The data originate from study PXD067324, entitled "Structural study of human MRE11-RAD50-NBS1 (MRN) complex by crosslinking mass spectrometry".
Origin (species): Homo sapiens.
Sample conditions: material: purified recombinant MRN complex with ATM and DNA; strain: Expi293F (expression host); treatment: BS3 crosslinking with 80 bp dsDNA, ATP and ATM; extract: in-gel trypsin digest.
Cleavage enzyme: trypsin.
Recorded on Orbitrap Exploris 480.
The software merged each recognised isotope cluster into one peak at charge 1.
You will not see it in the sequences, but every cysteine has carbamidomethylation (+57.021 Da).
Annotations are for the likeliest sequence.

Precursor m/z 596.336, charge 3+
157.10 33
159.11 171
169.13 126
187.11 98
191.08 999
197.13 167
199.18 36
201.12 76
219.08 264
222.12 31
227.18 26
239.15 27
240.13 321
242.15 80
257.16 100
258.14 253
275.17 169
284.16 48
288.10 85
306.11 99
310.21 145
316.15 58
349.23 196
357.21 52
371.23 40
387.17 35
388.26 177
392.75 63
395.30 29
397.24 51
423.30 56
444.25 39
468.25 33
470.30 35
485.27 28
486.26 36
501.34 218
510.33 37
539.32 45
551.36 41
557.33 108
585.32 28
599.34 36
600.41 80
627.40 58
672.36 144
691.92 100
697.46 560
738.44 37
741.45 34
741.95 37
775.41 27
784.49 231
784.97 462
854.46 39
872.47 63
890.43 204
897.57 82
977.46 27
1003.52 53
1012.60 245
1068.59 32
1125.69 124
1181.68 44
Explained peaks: y2 +QK = 275.17; y3 +L = 388.26; y4 +L = 501.34; y5 +V = 600.41; y6 +P = 697.46; y6(2+) = 349.23; y7 +S = 784.49; y7(2+) = 392.75; y8 +I = 897.57; y9 +D = 1012.60; y10 +I = 1125.69; y11(2+) +K = 627.40; y12(2+) +E = 691.92; y13(2+) +V = 741.45; y14(2+) +S = 784.97; b2 +SM = 219.08; b3 +S = 306.11; b7 = 775.41; b8 +D = 890.43; b9 +I = 1003.52; y2-H2O = 257.16; y2-NH3 = 258.14; y3-NH3 = 371.23; b3-H2O = 288.10; b4-H2O = 387.17; a2 = 191.08; SV-CO internal = 159.11; PV-CO internal = 169.13; SV internal = 187.11; PV internal = 197.13; LL-CO internal = 199.18; IS internal = 201.12; LL internal = 227.18; LQ internal = 242.15; SPV internal = 284.16; PVL internal = 310.21; SVE internal = 316.15; VEK internal = 357.21; ISPV internal = 397.24; PVLL internal = 423.30; SVEK internal = 444.25; VEKI internal = 470.30; EKID internal = 486.26; PVLLQ internal = 551.36; y13(2+) iso1 = 741.95
What it could be:
1) SMSVEKIDISPVLLQK (prob. 0.99)
PTMs: none
Formula: C79H139N19O25S
Calculated monoisotopic mass: 1785.9910 Da
Share of listed intensity explained: 85%
Bonds covered: 13 of 15
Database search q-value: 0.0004
Protein: Double-strand break repair protein MRE11 (MRE11, P49959)
Residues: 156-171
Measured neutral mass: 1785.986 Da
Residues whose order the peaks leave open: S1-M2, Q15-K16